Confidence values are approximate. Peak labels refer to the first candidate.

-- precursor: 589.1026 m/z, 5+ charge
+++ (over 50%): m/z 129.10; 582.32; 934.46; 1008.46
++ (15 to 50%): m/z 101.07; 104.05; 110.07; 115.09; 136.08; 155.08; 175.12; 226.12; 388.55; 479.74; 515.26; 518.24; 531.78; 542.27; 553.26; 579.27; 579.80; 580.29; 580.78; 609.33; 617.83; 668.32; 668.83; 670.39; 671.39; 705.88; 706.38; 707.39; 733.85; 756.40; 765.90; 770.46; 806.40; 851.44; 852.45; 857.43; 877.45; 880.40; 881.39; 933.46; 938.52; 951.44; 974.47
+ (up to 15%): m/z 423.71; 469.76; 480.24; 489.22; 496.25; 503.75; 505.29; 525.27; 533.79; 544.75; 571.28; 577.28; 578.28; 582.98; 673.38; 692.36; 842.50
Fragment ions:
175.12  y1 +R
938.52  y9
469.76  y9²⁺
533.79  y10²⁺ +Q
582.32  y11²⁺ +P
388.55  y11³⁺
617.83  y12²⁺ +A
668.32  b12²⁺
733.85  b13²⁺ +M
525.27  y10-NH3²⁺
496.25  PQAAQ internal
101.07  imm. Q
104.05  imm. M
136.08  imm. Y
Ranking:
* DGKEAVSKDYEIMLQAPQAAQGNPKPR (confidence 90%)
Mods: none
Molecular formula: C126H205N37O42S
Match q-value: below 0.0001
Protein match: Beta-hexosaminidase Amuc_2136 (Amuc_2136, B2UPR7)
Organism: Akkermansia muciniphila

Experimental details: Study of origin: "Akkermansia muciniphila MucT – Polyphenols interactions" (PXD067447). Origin (species): Akkermansia muciniphila ATCC BAA-835. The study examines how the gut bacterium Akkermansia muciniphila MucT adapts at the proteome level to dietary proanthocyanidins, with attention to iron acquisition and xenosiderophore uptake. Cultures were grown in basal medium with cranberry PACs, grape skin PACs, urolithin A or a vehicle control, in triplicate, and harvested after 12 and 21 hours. The sample: strain: MucT (ATCC BAA-835); material: cells; medium: basal medium; treatment: vehicle control; time: 21 h. Digestion enzyme: trypsin. Mass spectrometer: Orbitrap Exploris 480. Fragmentation method: HCD.